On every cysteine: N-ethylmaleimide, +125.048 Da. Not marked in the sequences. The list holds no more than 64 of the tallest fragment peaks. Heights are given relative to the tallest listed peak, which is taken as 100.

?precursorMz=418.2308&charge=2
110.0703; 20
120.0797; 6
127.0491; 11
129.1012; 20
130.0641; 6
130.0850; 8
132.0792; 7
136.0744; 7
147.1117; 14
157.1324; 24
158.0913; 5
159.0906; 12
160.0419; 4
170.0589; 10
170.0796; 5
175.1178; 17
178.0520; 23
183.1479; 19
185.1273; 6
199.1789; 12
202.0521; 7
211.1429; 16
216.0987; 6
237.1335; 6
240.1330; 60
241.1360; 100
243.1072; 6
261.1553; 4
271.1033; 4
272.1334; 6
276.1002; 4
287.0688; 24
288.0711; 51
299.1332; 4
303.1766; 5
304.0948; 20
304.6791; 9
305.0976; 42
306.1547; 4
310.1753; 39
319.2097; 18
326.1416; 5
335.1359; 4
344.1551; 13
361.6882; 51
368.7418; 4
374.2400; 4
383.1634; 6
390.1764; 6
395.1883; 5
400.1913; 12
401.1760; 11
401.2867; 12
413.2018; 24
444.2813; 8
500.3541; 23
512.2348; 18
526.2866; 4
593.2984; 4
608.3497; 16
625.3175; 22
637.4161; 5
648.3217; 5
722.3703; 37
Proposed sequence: LPLSDYK (50%); alternatively IPLSDYK (50%)
Mass alone cannot separate the I and L versions.
Precursor neutral mass: 834.447 Da
Interpreted peaks (top candidate):
y(6) 2+: 361.6882
y(2): 310.1753
y(6): 722.3703
int(PLSD): 413.2018
y(5): 625.3175
y(1)-H2O: 129.1012
a(2): 183.1479
y(4): 512.2348
b(2): 211.1429
y(1): 147.1117
y(1)-NH3: 130.0850
immonium Y: 136.0744
b(5): 526.2866

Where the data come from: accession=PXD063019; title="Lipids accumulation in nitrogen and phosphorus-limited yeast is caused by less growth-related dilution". The study's record names Yarrowia lipolytica and Rhodotorula toruloides. Conditions of this sample: strain: IFO0880; material: cells; method: label-free data-dependent acquisition, Orbitrap Fusion Lumos. Peptides were generated by digestion with trypsin. Which fragmentation method? HCD.